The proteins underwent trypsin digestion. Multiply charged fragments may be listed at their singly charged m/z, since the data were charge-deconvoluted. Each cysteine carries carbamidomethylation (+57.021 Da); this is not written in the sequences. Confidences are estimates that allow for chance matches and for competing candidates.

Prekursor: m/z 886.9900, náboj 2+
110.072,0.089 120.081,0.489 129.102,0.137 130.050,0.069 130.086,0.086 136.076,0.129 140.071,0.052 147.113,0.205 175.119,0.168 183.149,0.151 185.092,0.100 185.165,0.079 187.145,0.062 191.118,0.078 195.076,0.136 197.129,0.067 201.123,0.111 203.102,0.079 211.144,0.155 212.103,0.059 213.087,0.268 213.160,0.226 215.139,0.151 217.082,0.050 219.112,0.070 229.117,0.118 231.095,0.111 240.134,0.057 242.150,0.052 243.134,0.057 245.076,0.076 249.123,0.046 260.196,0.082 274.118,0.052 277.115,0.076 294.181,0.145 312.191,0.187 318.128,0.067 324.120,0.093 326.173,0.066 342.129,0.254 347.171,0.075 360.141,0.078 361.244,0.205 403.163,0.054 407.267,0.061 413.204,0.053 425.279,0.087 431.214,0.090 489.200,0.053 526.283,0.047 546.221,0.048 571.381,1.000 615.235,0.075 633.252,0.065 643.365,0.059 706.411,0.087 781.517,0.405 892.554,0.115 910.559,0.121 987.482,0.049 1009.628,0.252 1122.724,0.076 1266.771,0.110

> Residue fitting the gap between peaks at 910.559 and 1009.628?
The gap is 99.069, which matches valine (V), residue mass 99.068.

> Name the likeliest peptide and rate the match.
{"ETEFGSIVEPIPITLK": 0.99}

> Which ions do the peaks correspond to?
  147.11 y1
  260.20 y2
  361.24 y3
  571.38 y5
  781.52 y7
  910.56 y8
  1009.63 y9
  1266.77 y12
  231.10 b2
  360.14 b3
  129.10 y1-H2O
  130.09 y1-NH3
  892.55 y8-H2O
  213.09 b2-H2O
  342.13 b3-H2O
  489.20 b4-H2O
  546.22 b5-H2O
  633.25 b6-H2O
  203.10 a2
  183.15 PI-CO internal
  185.17 IV-CO internal
  187.15 IT-CO internal
  197.13 IT-H2O internal
  201.12 SI internal
  211.14 PI internal
  213.16 IV internal
  215.14 IT internal
  229.12 VE internal
  294.18 PIT-H2O internal
  312.19 PIT internal
  326.17 VEP internal
  120.08 imm(F)